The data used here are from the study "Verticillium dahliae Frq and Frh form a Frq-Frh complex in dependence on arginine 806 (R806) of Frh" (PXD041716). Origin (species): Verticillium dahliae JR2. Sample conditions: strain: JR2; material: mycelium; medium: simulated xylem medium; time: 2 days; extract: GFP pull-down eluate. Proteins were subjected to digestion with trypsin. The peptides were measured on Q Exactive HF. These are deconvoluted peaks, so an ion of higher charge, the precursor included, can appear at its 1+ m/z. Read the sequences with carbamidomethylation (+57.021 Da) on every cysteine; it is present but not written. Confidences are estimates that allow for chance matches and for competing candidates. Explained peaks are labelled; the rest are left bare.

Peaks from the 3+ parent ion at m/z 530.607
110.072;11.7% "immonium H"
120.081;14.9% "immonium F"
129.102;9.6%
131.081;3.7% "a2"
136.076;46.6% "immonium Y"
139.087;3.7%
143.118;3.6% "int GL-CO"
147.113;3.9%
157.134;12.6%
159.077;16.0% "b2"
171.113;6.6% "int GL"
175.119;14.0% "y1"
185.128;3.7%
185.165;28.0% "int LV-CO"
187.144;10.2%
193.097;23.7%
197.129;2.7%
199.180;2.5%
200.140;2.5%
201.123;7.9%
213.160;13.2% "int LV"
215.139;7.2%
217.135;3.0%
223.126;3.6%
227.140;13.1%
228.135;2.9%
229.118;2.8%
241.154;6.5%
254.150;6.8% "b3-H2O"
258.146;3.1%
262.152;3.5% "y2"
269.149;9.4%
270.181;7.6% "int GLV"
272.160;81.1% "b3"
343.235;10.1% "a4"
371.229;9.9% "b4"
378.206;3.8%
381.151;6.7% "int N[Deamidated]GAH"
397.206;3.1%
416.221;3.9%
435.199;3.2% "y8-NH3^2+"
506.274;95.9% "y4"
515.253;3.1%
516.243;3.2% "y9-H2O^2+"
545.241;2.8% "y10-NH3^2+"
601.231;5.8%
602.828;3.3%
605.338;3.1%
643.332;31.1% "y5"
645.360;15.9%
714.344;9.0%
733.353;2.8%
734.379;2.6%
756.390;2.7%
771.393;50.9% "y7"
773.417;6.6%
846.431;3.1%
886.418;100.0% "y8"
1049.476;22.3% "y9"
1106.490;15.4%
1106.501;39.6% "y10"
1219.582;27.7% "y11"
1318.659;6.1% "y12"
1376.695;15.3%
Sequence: TGLVLGYN[Deamidated]GAHPFSR
Conf.: 0.99
Could also be: none in contention
Matched intensity: 74%
Observed mass: 1588.799 Da